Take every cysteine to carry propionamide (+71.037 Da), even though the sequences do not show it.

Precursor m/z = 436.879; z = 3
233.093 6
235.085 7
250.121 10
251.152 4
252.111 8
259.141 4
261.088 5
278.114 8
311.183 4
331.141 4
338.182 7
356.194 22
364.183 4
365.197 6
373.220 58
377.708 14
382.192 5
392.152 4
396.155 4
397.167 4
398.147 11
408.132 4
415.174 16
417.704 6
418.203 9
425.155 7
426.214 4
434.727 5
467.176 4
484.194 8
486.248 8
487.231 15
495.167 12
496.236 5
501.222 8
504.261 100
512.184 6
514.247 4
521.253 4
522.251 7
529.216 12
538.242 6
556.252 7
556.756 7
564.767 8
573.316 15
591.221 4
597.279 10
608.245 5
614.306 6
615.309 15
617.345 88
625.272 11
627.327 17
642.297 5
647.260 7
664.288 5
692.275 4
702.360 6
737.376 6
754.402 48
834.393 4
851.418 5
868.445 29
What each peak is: {"y3 +PTR": 373.220, "y4 +M": 504.261, "y5 +L": 617.345, "y6 +H": 754.402, "y6^2+": 377.708, "y7 +N": 868.445, "y7^2+": 434.727, "b2 +YN": 278.114, "b5 +YNH": 692.275, "y2-17": 259.141, "y3-17": 356.194, "y4-18": 486.248, "y4-17": 487.231, "y6-17": 737.376, "y7-17": 851.418, "y7-17^2+": 426.214, "y9-17^2+": 564.767, "b2-17": 261.088, "a2": 250.121, "a5": 664.288, "int. HL": 251.152, "int. NH": 252.111, "int. NHL": 365.197, "int. HLM": 382.192, "int. YNH": 415.174, "int. NHLM": 496.236, "int. NYNH": 529.216}
Candidates, best first:
* YNYNHLMPTR - 99%
Modified residues: none; Formula: C58H85N17O16S; Calculated mass: 1307.6081 Da; Intensity explained: 66%; Organism: Homo sapiens; Precursor neutral mass: 1307.615 Da; Peptide ends: one end was not made by the enzyme; Stretches of unproven order: Y1-N2, P8-R10

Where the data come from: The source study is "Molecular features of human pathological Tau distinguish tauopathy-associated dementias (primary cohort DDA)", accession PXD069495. The specimen is from Homo sapiens. The sample: material: cerebral cortex; clinical group: Alzheimer disease; extract: sarkosyl-insoluble fraction. The digestion used trypsin. Which instrument? timsTOF Pro.